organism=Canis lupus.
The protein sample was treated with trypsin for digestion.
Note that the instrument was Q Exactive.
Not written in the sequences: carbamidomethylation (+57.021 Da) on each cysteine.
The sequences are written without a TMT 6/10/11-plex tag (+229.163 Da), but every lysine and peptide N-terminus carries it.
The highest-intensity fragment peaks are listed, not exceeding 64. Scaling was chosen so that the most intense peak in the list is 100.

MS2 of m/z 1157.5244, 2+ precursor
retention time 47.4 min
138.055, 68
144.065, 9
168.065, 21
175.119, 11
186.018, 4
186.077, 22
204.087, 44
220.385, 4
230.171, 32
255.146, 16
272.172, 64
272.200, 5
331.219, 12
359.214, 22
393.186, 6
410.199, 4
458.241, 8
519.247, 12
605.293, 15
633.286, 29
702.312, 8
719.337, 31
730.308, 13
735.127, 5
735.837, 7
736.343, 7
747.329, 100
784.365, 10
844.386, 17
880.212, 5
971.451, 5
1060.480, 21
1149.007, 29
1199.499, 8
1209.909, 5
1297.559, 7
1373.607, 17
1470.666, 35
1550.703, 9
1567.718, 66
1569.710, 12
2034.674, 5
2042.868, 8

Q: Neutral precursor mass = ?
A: 2313.034 Da, obtained as 2 × (m/z − 1.00728).

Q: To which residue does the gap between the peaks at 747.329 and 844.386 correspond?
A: The peaks are 97.057 apart, matching proline (P) with residue mass 97.053.

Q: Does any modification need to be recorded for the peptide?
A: No.

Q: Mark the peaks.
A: 175.119 (y1), 230.171 (intact tag), 255.146 (y2-NH3), 272.172 (y2), 331.219 (a1), 359.214 (b1), 458.241 (y4), 519.247 (b2), 605.293 (a3), 633.286 (b3), 719.337 (a4), 730.308 (b4-NH3), 735.837 (y14++), 736.343 (y14++ isotope), 747.329 (b4), 784.365 (y15++), 844.386 (b5), 1060.480 (y10), 1149.007 (parent-NH3++), 1373.607 (y13), 1470.666 (y14), 1550.703 (y15-NH3), 1567.718 (y15), 2042.868 (b17)

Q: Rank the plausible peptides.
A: ECNNPPPSEGGQSCIGEPR
Est. probability: 0.99